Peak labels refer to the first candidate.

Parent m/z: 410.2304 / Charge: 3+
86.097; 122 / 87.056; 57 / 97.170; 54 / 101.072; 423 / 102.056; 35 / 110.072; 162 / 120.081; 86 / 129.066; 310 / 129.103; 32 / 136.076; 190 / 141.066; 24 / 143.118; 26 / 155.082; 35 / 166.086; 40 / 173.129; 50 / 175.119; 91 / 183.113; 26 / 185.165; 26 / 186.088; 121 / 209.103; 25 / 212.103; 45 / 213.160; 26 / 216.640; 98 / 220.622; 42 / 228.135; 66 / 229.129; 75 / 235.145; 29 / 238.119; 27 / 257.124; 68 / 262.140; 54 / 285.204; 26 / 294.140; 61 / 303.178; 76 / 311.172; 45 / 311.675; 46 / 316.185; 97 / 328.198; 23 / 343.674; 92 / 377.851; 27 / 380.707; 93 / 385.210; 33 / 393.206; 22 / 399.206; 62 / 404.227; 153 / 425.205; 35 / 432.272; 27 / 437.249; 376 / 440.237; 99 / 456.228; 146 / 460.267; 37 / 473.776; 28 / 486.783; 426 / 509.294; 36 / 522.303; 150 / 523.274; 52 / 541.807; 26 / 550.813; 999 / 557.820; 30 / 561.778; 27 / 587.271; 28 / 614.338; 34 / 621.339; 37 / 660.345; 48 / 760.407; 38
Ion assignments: 86.097 L/I immonium | 101.072 a2 | 102.056 E immonium | 129.066 b2 | 175.119 y1 | 185.165 internal VL-CO | 186.088 b3 | 213.160 internal VL | 228.135 internal GAV | 229.129 a4 | 257.124 b4 | 316.185 y6 2+ | 380.707 y7 2+ | 404.227 precursor-H2O 3+ | 437.249 y8 2+ | 486.783 y9 2+ | 522.303 y10 2+ | 541.807 y11-H2O 2+ | 550.813 y11 2+ | 614.338 y6-NH3 | 760.407 y7
Possible peptides: {"GAGAVLEATAGRR": "firm"}
Mods: none; Mass error: +0.8 ppm; Bond coverage: 7 of 12; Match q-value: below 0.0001; Taxon: Drosophila melanogaster
Apparently also in the isolation window: FRGVEAHNPNAYVM(+15.99)HAGR (5+), giving 303.178 y3 | 440.237 y4 | 460.267 b4 | 587.271 y5 | 660.345 b6

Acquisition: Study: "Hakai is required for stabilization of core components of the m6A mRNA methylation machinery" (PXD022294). The sample material stems from Drosophila melanogaster. Sample details: strain: S2R+; material: cells; genotype: control knockdown (lacZ dsRNA). Cleaved with trypsin. Spectra were acquired by HCD fragmentation; the instrument was Q Exactive Plus.